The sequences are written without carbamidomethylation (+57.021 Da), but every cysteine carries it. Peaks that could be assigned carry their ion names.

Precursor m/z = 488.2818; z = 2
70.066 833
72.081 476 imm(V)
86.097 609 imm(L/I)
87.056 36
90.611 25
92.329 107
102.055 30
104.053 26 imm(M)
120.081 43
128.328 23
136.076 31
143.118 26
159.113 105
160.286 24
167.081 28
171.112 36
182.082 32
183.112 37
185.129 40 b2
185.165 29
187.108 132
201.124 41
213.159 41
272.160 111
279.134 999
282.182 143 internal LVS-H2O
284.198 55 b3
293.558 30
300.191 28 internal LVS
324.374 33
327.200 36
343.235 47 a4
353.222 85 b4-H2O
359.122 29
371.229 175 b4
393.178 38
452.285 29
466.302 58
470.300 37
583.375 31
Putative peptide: ALVSMDIVK
ID confidence: likely

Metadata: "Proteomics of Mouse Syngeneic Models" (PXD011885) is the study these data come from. Organism: Mus musculus. Proteins were proteolysed with trypsin. The spectra come from Q Exactive, and fragmentation was by HCD.